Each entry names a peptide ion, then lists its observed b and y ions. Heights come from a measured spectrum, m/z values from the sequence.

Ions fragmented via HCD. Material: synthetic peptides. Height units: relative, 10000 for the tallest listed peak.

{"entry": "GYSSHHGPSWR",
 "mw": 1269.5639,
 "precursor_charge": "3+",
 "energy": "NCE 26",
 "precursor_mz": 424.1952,
 "mz": [175.119,221.092,273.145,301.656,308.124,370.185,438.715,448.230,482.231,525.747,545.283,602.305,607.279,739.363],
 "int": [200,800,200,100,100,800,1300,200,1100,10000,700,1801,100,1300],
 "label": ["y1+","b2+","y4++","y5++","b3+","y6++","y7++","y3+","y8++","y9++","y4+","y5+","y10++","y6+"]}

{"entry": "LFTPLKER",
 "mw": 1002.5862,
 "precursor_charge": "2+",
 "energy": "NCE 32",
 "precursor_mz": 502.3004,
 "mz": [175.119,261.160,273.174,304.162,321.700,362.207,372.224,432.257,445.758,545.341,642.393,743.441,890.509],
 "int": [1400,4199,100,300,3301,900,3401,900,500,1000,10000,5601,1400],
 "label": ["y1+","b2+","y4++","y2+","y5++","b3+","y6++","y3+","y7++","y4+","y5+","y6+","y7+"]}

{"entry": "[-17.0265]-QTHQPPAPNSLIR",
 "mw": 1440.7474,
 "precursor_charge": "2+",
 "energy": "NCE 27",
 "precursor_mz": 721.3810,
 "mz": [175.119,350.146,434.256,478.204,482.782,575.257,615.341,699.415,743.347,770.452,867.505,964.557,1092.616],
 "int": [300,2600,200,9902,1700,400,200,1000,400,100,1200,10000,400],
 "label": ["y1+","b3+","y8++","b4+","y9++","b5+","y11++","y6+","b7+","y7+","y8+","y9+","y10+"]}

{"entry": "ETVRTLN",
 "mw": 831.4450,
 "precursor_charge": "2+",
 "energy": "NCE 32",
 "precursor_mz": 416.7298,
 "mz": [133.061,231.098,246.145,486.267,503.294,587.315,602.362,700.399,703.410],
 "int": [10000,300,300,3401,3101,1100,4099,800,1600],
 "label": ["y1+","b2+","y2+","b4+","y4+","b5+","y5+","b6+","y6+"]}

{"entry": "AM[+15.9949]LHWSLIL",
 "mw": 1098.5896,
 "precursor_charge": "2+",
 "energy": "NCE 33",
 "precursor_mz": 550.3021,
 "mz": [132.102,219.080,245.186,328.155,332.164,371.671,428.213,469.223,655.302,742.334,855.418,968.502],
 "int": [5698,400,2700,100,200,700,200,3101,3101,6201,10000,1899],
 "label": ["y1+","b2+","y2+","b5++","b3+","b6++","b7++","b4+","b5+","b6+","b7+","b8+"]}

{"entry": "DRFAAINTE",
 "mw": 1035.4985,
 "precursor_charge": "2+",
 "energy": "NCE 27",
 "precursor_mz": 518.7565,
 "mz": [148.060,249.108,272.135,281.143,337.685,363.151,394.706,419.204,445.230,476.235,490.241,561.278,674.362,788.405,889.453],
 "int": [2200,5200,300,100,300,700,300,200,1600,100,1200,5801,10000,8799,1801],
 "label": ["y1+","y2+","b2+","b5++","b6++","y3+","b7++","b3+","b8++","y4+","b4+","b5+","b6+","b7+","b8+"]}